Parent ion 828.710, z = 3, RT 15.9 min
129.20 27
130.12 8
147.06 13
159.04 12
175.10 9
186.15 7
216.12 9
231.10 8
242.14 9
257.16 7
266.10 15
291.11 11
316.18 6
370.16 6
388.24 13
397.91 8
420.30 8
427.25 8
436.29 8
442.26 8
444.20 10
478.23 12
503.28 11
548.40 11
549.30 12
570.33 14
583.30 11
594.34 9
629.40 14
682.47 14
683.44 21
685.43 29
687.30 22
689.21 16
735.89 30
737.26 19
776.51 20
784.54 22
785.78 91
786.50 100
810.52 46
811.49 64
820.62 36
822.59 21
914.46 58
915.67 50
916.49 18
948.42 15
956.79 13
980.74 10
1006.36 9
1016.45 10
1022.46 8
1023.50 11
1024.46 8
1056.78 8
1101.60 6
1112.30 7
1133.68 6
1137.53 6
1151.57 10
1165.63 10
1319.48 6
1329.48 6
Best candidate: WEQKENVPPGPEAC[Trioxidation]SVHQEGSK
Estimated confidence: fairly high
Formula: C104H158N30O39S
Backbone bonds with an ion: 14 of 21
Protein match: LIM domain and actin-binding protein 1 (Lima1, Q9ERG0)
Species: Mus musculus
Precursor neutral mass: 2483.108 Da
Residues the ladder does not order: W1-E2, E5-V7, P9-G10, P11-A13, G20-S21
Fragment ions:
129.20  y1-H2O+
147.06  y1+
159.04  immonium W
216.12  y2-H2O+
291.11  y3+
316.18  b2+
420.30  y4+
427.25  b3-NH3+
436.29  y8++
444.20  b3+
548.40  y5+
583.30  b10++
685.43  y6+
689.21  y13++ or b18+++
737.26  y14++
784.54  y7+
785.78  y15++
914.46  b7+
956.79  y18++
1022.46  y9+
1137.53  a10+
1165.63  b10+
1319.48  y12+

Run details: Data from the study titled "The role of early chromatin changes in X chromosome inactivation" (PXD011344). Source species: Mus musculus. Sample conditions: strain: TX1072 female embryonic stem cell line or derived clone; material: embryonic stem cell nuclear extract; extract: anti-FLAG immunoprecipitation, on-bead digest. Peptides were generated by digestion with trypsin. Which instrument and fragmentation? Orbitrap Fusion and HCD. The fragment scans are low resolution (about ±0.5 m/z).